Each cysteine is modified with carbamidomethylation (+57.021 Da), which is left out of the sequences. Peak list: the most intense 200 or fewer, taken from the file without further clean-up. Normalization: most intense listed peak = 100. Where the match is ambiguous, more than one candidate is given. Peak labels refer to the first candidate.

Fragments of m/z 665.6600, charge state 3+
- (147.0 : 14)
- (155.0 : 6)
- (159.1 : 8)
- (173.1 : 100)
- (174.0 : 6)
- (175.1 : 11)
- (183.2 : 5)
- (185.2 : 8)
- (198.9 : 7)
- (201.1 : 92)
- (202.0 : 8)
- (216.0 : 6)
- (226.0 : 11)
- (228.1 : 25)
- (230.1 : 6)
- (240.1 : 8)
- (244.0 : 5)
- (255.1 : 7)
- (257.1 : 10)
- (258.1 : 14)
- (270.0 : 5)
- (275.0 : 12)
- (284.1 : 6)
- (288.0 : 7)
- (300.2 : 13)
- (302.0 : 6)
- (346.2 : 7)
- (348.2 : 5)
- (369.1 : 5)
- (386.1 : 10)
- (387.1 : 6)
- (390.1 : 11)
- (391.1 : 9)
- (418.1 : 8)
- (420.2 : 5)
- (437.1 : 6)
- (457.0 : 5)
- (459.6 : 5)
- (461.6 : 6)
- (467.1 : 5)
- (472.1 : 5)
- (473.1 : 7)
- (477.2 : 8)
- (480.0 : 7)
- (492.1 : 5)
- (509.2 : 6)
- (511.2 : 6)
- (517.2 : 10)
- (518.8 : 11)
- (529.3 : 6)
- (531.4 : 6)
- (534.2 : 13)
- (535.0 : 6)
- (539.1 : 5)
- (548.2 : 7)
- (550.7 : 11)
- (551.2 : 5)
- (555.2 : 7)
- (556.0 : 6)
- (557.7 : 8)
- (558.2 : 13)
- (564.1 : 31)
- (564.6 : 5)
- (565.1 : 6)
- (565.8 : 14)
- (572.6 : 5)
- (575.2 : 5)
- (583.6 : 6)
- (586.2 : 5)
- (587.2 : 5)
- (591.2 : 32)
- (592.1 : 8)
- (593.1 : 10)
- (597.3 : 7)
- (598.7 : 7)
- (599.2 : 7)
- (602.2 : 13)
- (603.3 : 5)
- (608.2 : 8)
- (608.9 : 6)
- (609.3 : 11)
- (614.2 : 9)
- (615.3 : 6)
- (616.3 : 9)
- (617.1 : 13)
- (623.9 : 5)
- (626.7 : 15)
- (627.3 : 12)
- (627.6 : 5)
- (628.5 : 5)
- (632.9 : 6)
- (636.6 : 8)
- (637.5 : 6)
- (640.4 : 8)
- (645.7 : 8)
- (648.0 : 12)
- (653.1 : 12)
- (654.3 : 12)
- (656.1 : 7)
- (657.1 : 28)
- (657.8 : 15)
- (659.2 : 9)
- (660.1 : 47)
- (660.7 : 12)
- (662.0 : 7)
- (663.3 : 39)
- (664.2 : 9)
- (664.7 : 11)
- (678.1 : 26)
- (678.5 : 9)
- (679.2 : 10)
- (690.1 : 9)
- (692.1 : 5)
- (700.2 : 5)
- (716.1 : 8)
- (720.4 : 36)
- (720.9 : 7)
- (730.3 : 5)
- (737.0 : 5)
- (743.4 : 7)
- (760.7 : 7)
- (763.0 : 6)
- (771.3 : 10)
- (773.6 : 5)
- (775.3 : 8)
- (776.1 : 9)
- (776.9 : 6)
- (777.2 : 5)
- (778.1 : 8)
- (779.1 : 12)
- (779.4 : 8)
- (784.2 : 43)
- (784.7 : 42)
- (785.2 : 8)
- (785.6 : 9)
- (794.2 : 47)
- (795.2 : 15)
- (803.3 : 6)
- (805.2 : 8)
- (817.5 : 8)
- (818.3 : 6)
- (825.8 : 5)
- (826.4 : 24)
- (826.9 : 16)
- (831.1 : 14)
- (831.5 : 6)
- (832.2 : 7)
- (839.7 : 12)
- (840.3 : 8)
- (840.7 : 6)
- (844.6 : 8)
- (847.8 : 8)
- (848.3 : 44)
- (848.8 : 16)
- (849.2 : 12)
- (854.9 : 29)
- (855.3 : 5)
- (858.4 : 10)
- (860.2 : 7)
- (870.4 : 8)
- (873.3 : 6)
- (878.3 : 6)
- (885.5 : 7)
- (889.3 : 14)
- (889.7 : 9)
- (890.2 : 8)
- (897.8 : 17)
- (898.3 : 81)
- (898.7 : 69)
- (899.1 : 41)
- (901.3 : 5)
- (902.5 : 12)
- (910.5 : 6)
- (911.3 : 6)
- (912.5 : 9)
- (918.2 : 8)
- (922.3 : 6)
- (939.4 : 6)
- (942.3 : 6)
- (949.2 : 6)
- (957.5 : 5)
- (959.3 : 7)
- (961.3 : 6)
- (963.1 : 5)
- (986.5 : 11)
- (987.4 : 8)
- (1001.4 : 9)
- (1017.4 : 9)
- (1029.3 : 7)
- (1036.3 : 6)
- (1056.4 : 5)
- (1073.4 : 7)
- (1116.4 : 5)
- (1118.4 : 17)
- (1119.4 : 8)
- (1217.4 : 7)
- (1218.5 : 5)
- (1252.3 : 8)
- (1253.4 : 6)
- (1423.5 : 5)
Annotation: 147.0 -> y1 +K | 275.0 -> y2 +Q | 564.1 -> y4 +CE | 663.3 -> y5 +V | 794.2 -> y6 +M | 518.8 -> y8^2 +NK | 1252.3 -> y10 +SE | 626.7 -> y10^2 | 784.2 -> y12^2 +WE | 848.3 -> y13^2 +K | 898.3 -> y14^2 +V | 201.1 -> b2 +SL | 300.2 -> b3 +V | 614.2 -> b5 +KW | 743.4 -> b6 +E | 959.3 -> b8 +SE | 1073.4 -> b9 +N | 257.1 -> y2-H2O | 258.1 -> y2-NH3 | 386.1 -> y3-H2O | 173.1 -> a2 | 159.1 -> immonium W | 664.2 -> y5+i | 795.2 -> y6+i | 1253.4 -> y10+i
Best hit: SLVKWESENKMVCEQK
Conf.: 99%
Could also be: none
Theoretical neutral mass: 1993.9601 Da
Matched intensity: 28%
Bond coverage: 12 of 15
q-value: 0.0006
Taxon: Homo sapiens
Precursor neutral mass: 1993.958 Da

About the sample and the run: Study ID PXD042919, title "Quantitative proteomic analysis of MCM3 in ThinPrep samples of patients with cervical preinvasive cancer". The sample is from Homo sapiens. Conditions of this sample: material: cervical cytology cells (ThinPrep liquid-based sample); method: Orbitrap Fusion Lumos, DDA. The digesting enzyme was trypsin. MS2 resolution: low (0.5 m/z tolerance).